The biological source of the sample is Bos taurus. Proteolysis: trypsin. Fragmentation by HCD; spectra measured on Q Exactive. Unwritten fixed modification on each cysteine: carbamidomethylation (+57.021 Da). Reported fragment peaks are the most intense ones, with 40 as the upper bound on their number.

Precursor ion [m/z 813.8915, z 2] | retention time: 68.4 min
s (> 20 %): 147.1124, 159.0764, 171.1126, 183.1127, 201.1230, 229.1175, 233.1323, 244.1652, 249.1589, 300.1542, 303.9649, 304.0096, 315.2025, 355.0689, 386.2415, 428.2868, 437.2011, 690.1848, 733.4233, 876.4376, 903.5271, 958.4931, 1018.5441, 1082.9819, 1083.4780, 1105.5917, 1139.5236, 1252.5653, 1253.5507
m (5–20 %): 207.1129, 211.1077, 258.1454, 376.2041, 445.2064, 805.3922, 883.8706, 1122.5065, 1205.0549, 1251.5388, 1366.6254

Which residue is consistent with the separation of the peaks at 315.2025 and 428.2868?
The gap is 113.0843, which matches leucine or isoleucine (L/I), residue mass 113.0841.

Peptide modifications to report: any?
Yes, specifically oxidation on M5.

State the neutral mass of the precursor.
Using (m/z − 1.00728) × 2, the mass is 1625.768 Da.

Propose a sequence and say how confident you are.
1. SAESM[Oxidation]SDAVSAFLPAK | 0.99

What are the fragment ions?
315.2025 y3+, 201.1230 y2-NH3+, 1105.5917 y11+, 733.4233 y7+, 147.1124 y1+, 428.2868 y4+, 903.5271 y9+, 159.0764 b2+, 258.1454 AVS internal

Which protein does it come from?
GRB2 associated binding protein 2 (GAB2, A0A3Q1M864), residues 426 to 441.

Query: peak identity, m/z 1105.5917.
That's y11+ at m/z 1105.5917, in other words the last 11 residues (SDAVSAFLPAK), charge 1+.